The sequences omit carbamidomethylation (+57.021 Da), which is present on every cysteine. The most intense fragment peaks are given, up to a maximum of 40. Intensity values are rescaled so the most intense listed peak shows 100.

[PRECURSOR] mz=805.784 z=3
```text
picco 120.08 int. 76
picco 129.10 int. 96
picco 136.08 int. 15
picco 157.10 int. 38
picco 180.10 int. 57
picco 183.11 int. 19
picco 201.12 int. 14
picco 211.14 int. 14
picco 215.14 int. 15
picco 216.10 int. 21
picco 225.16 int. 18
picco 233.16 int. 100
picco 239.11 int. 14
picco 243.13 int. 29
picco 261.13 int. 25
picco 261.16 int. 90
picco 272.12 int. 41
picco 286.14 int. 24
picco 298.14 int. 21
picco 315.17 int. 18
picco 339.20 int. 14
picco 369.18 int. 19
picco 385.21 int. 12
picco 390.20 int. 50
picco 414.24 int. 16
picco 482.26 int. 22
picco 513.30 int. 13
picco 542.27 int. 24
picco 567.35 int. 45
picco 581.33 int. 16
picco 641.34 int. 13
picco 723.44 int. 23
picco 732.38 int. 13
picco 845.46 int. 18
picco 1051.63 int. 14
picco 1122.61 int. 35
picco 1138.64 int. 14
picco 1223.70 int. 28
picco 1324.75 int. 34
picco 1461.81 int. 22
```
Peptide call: GVVDGLVSGAVHTTANTIRPPLQL (0.90)
Formula: C106H179N31O33
Matched intensity: 39%
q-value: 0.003
Source protein: Phosphate acetyltransferase (pta, B4EZE0)
Position in protein: 502-525
Organism: Proteus mirabilis
Observed mass: 2414.330 Da
Cleavage: one end was not made by the enzyme
Residues whose order the peaks leave open: G1-V2, V3-V11, T14-A15, N16-I18, P20-L24
Annotation:
y5 567.35
y6 723.44
y9 1051.63
y11 1223.70
y12 1324.75
y13 1461.81
b2 157.10
y2-NH3 243.13
a2 129.10
int(SGA) 216.10
int(VDG) 272.12
int(DGL) 286.14
int(VSGA) 315.17
int(PLQ) 339.20
int(VDGL) 385.21

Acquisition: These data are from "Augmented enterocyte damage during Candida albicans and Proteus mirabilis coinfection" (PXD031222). Species listed for the study: Candida albicans and Proteus mirabilis HI4320. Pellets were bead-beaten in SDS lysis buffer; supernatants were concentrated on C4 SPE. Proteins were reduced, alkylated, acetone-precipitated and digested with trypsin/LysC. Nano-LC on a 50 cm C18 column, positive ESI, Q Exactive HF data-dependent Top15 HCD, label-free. Sample conditions: strain: HI4320; medium: KBM cell culture medium; treatment: none (unconditioned medium); time: 5 h. The peptides come from proteins digested with trypsin. Data acquired on Q Exactive HF.